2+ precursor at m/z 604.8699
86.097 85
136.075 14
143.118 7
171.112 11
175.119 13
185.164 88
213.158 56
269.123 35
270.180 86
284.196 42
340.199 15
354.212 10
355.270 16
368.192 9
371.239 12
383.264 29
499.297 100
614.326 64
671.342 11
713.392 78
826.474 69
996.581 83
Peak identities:
mz,ion
175.119,y1 +R
371.239,y3 +PV
499.297,y5 +GA
614.326,y6 +D
713.392,y7 +V
826.474,y8 +L
996.581,y10 +GL
213.158,b2 +VL
270.180,b3 +G
383.264,b4 +L
354.212,y3-NH3
185.164,a2
355.270,a4
143.118,int. LG-CO
171.112,int. LG
284.196,int. LGL
86.097,imm. L/I
Interpretation: VLGLLVDGAPVR (0.99)
Elemental formula: C55H97N15O15 | Calculated mass: 1207.7289 Da | Precursor error: -3.0 ppm | Bond coverage: 8 of 11 | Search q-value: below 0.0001

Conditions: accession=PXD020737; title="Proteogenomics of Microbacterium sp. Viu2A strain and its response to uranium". The biological source of the sample is Microbacterium sp. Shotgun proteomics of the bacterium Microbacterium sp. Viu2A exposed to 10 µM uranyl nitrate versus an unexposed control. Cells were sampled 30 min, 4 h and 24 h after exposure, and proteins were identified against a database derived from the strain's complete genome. Digestion of the proteins employed trypsin. Measured on Q Exactive HF.